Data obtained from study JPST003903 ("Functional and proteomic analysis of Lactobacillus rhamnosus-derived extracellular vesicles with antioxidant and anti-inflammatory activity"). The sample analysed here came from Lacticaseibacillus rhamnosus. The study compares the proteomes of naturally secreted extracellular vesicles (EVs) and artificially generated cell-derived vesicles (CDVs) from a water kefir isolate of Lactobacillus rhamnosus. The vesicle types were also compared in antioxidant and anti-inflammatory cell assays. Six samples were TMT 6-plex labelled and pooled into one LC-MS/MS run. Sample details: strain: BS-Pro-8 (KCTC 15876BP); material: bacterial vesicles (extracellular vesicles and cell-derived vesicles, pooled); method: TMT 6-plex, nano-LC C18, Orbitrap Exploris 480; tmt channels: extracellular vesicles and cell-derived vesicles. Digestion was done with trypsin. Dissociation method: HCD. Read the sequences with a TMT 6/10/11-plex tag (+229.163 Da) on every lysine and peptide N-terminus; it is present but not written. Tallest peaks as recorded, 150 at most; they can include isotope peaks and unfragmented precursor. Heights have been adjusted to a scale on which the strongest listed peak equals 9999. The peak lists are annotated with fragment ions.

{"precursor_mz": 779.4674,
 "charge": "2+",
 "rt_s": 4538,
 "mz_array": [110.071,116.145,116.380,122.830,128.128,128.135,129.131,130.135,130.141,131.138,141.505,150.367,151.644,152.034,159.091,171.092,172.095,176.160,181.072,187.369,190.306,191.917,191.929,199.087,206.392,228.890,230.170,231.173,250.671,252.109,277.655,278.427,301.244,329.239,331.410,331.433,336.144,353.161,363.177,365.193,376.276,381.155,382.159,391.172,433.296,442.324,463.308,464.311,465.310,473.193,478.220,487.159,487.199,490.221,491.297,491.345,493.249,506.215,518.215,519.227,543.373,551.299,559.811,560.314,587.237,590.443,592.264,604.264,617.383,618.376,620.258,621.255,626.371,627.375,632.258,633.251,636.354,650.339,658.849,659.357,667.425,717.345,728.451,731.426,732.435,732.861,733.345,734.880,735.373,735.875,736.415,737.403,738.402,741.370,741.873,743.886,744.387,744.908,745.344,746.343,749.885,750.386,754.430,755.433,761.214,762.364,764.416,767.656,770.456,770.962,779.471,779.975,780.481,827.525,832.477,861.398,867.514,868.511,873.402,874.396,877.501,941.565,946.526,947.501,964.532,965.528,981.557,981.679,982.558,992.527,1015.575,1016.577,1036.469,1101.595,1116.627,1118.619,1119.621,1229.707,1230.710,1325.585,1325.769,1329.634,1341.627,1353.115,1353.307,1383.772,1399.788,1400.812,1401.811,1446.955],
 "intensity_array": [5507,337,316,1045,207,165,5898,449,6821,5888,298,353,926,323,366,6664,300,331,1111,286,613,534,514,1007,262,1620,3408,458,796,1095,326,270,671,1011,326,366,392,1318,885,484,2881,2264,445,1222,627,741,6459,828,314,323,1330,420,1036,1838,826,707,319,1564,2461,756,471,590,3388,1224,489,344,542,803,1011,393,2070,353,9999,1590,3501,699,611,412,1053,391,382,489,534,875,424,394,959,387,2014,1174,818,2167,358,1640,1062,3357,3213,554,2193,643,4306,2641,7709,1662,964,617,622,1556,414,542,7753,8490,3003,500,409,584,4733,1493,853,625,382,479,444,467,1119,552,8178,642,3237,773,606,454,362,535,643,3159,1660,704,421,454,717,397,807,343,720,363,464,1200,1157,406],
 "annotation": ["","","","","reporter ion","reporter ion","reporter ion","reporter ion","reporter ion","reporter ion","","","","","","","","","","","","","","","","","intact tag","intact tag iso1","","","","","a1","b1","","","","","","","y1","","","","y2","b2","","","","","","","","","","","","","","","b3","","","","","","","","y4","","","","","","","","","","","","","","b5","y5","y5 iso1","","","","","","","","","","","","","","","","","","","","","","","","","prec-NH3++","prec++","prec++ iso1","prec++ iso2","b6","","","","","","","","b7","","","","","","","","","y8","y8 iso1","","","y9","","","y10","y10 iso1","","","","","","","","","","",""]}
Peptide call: VLTGQVNPSGK [90%]
Mods: only the fixed ones | Calculated mass: 1556.9292 Da | Mass error: -5.7 ppm | Intensity explained: 26% | Measured neutral mass: 1556.920 Da | Residues the ladder does not order: G4-Q5, P8-S9